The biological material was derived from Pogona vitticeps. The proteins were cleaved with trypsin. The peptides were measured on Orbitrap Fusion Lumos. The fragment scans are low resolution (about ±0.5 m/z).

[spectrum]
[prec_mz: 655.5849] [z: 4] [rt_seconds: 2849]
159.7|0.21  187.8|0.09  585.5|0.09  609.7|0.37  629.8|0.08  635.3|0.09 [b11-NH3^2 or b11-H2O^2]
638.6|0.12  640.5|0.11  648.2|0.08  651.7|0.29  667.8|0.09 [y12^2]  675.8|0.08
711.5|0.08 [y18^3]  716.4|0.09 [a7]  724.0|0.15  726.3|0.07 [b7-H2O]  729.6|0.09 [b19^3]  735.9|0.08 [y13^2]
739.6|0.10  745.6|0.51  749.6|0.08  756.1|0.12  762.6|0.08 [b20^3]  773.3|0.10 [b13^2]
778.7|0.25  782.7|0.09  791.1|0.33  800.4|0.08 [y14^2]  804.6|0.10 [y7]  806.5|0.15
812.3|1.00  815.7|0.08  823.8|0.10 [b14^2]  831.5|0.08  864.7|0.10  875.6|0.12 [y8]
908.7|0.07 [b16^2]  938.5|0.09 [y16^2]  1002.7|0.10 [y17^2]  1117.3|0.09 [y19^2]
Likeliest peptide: SVTVTQKM(+15.99)EEHEETVAEKLVSTK, probability 99%
Modifications: oxidation on M8
Elemental formula: C110H187N29O42S
Calculated monoisotopic mass: 2618.3109 Da
Precursor error: -0.2 ppm
Intensity explained: 25%
Protein match: Neurofilament medium polypeptide (NEFM, A0A6J0SBA8)
Protein positions: 897-919
Precursor neutral mass: 2618.310 Da
Order not fixed by the main ion series: S1-V4, M8-E9, E17-L19, S21-K23